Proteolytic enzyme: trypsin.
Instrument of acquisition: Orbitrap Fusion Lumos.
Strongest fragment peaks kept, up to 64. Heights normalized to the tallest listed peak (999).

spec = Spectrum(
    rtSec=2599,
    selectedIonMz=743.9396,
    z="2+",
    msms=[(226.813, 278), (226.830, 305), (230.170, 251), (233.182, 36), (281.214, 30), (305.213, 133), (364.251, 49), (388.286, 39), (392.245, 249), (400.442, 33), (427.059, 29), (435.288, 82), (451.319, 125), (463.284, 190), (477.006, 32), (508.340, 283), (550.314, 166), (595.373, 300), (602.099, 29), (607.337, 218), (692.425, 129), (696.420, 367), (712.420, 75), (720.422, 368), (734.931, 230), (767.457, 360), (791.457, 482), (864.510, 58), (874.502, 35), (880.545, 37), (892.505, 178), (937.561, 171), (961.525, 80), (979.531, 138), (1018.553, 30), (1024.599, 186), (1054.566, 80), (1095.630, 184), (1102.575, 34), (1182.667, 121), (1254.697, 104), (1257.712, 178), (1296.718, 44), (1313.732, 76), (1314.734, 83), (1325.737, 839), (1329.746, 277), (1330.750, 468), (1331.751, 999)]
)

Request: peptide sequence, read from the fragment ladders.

Precursor m/z 743.9396, charge 2+, neutral mass 1485.865 Da.

y series, reading in from the C-terminus, initial value water plus a proton (19.018):
y1 451.319: +432.301 = K(+304.21)
y2 508.340: +57.021 = G
y3 595.373: +87.033 = S
y4 696.420: +101.047 = T
y5 767.457: +71.037 = A
y6 880.545: +113.088 = L/I
y7 937.561: +57.016 = G
y8 1024.599: +87.038 = S
y9 1095.630: +71.031 = A
From the final y ion to the full peptide (MH+): 391.24 = S with the terminal +304.21

b series, N-terminal residue first, counted from a proton (1.007):
b1 392.245: +391.238 = S with the terminal +304.21
b2 463.284: +71.039 = A
b3 550.314: +87.030 = S
b4 607.337: +57.023 = G
b5 720.422: +113.085 = L/I
b6 791.457: +71.035 = A
b7 892.505: +101.048 = T
b8 979.531: +87.026 = S
What remains between the final b ion and the whole peptide (MH+, less water)? 489.33 = a gap that may be G + K(+304.21) (this step gives no order)

Matched to (tmtpro)-SASGLATSGK(tmtpro), 1485.865 Da calc. The mass differences alone cannot distinguish L from I.

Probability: 99%
Peak labels: 305.213 = tag ion | 364.251 = a1 | 392.245 = b1 | 435.288 = a2 | 451.319 = y1 | 463.284 = b2 | 508.340 = y2 | 550.314 = b3 | 595.373 = y3 | 607.337 = b4 | 692.425 = a5 | 696.420 = y4 | 720.422 = b5 | 734.931 = parent-H2O^2+ | 767.457 = y5 | 791.457 = b6 | 864.510 = a7 | 874.502 = b7-H2O | 880.545 = y6 | 892.505 = b7 | 937.561 = y7 | 961.525 = b8-H2O | 979.531 = b8 | 1018.553 = b9-H2O | 1024.599 = y8 | 1095.630 = y9